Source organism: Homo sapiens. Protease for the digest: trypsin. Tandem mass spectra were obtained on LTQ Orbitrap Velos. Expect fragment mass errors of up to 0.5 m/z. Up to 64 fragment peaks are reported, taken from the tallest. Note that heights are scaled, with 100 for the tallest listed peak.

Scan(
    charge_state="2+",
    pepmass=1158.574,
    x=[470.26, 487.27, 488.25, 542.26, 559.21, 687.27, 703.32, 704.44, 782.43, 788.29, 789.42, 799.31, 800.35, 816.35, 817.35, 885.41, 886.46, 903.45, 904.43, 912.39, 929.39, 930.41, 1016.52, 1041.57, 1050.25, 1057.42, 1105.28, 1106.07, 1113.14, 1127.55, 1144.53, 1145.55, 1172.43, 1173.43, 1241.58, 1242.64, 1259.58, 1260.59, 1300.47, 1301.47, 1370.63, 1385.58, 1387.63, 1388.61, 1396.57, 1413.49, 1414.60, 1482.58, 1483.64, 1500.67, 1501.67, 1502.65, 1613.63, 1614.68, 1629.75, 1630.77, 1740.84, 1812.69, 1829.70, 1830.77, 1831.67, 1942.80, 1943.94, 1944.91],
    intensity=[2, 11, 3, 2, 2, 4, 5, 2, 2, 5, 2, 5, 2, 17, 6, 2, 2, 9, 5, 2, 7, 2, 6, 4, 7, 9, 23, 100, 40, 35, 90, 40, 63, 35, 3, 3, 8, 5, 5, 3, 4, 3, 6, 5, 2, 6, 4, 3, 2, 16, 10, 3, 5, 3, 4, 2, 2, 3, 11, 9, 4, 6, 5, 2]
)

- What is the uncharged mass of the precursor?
  Mass (neutral) 2315.133 Da, computed as (m/z − 1.00728) × 2.

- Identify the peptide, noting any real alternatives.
  [Carbamidomethyl]-C[Carbamidomethyl]RGQQEIQDQLSLSEALQR - strong

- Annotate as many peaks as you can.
  487.27: y4 | 703.32: y6 | 903.45: y8 | 1016.52: y9 | 1144.53: y10 | 1259.58: y11 | 1387.63: y12 | 1629.75: y14 | 1942.80: y17 | 559.21: b4 | 687.27: b5 | 929.39: b7 | 1057.42: b8 | 1172.43: b9 | 1300.47: b10 | 1413.49: b11 | 1613.63: b13 | 1829.70: b15 | 470.26: y4-NH3 | 885.41: y8-H2O | 1127.55: y10-NH3 | 1241.58: y11-H2O | 1370.63: y12-NH3 | 1740.84: y15-NH3 | 542.26: b4-NH3 | 912.39: b7-NH3 | 1396.57: b11-NH3 | 1482.58: b12-H2O | 1812.69: b15-NH3 | 788.29: a6 | 1385.58: a11 | 816.35: y7 or b6 | 1500.67: y13 or b12 | 488.25: y4 M+1 | 704.44: y6 M+1 | 904.43: y8 M+1 | 930.41: b7 M+1 | 1145.55: y10 M+1 | 1173.43: b9 M+1 | 1260.59: y11 M+1 | 1301.47: b10 M+1 | 1388.61: y12 M+1 | 1414.60: b11 M+1 | 1614.68: b13 M+1 | 1630.77: y14 M+1 | 1830.77: b15 M+1 | 1943.94: y17 M+1

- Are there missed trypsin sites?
  Count: 1. Location: after R2.